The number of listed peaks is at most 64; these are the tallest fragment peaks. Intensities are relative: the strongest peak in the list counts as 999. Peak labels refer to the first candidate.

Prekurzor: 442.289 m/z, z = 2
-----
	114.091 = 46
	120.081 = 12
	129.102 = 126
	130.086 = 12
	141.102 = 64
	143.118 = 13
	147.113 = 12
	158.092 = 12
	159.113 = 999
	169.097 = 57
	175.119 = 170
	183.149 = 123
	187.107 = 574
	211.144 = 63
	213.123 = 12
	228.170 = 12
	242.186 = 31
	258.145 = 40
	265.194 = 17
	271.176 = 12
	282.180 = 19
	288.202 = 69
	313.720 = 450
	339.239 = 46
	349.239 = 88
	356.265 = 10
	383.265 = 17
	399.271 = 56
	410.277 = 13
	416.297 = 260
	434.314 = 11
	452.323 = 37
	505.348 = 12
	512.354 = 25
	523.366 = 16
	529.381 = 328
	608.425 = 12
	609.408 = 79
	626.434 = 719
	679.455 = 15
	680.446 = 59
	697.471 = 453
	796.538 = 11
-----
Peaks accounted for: y1+ +R 175.12, y2+ +L 288.20, y3+ +K 416.30, y4+ +L 529.38, y4++ 265.19, y5+ +P 626.43, y5++ 313.72, y6+ +A 697.47, y6++ 349.24, y7+ +V 796.54, b2+ +SV 187.11, b3+ +A 258.15, y1-NH3+ 158.09, y2-NH3+ 271.18, y3-NH3+ 399.27, y4-NH3+ 512.35, y5-NH3+ 609.41, y6-NH3+ 680.45, b2-H2O+ 169.10, a2+ 159.11, internal PL-CO 183.15, internal PL 211.14, internal LK 242.19, internal APL 282.18, internal PLK 339.24, internal APLK 410.28, internal PLKL 452.32
Possible sequences:
* SVAPLKLR, 99%
Chemical formula: C40H74N12O10
Intensity explained: 92%
Stretches of unproven order: none

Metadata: Conditions of this sample: run type: standard. Fragmentation technique: HCD. Source: synthetic peptides.